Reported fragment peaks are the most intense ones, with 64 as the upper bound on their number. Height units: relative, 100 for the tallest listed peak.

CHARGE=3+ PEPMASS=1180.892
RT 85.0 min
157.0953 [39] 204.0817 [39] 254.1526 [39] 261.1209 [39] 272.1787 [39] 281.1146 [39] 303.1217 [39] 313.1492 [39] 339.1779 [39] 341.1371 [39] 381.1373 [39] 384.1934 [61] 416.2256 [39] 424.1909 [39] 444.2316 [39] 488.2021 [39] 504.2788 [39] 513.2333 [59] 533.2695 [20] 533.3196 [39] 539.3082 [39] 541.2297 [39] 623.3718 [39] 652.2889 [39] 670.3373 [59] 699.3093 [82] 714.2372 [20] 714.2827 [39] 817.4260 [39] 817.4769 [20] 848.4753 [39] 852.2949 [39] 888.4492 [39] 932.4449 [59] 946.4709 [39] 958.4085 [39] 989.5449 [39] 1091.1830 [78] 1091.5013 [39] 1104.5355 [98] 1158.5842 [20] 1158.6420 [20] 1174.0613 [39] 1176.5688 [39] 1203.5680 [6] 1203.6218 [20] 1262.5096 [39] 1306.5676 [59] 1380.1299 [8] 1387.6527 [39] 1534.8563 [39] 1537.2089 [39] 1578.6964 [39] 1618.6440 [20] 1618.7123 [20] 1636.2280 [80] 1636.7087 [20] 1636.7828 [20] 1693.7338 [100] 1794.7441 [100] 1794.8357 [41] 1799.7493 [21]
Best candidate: GVIPTNAEWFEINFKTGQSDSDDTAFHFNPR
Confidence: fairly high
Modifications: none | Intensity explained: 36% | Backbone bonds with an ion: 12 of 30 | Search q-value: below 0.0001 | Stretches of unproven order: G1-V2, P4-T5, N6-E8, W9-K15, Q18-D20, S21-D22, D23-T24, H27-R31
Matched peaks:
* 1693.7338 = y15
* 1794.7441 = y16
* 1104.5355 = y9
* 699.3093 = int. PTNAEW
* 1636.2280 = y28++
* 513.2333 = int. PTNAE
* 670.3373 = y5
* 1306.5676 = y11
* 157.0953 = b2
* 313.1492 = int. PTN
* 817.4260 = y6
* 888.4492 = y7
* 1537.2089 = y26++
* 1578.6964 = y27-H2O++
* 1618.7123 = y14-H2O
* 1636.7087 = y14
* 1380.1299 = y23++

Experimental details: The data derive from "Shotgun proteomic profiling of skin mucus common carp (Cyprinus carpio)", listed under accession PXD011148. Organism: Cyprinus carpio. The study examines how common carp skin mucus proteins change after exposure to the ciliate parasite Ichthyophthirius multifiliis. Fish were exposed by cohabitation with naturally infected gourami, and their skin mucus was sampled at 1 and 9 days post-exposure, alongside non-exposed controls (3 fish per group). Mucus solubilized in urea/thiourea/CHAPS lysis buffer, sonicated; 1D SDS-PAGE, silver staining, in-gel trypsin digestion; nano-LC on a 25 cm PepMap C18 column, TripleTOF 5600+ with IDA library runs and SWATH quantification. Experimental condition: material: skin mucus; treatment: non-exposed control; group: non-exposed control. Proteins were cut into peptides with trypsin. The instrument used was TripleTOF 5600.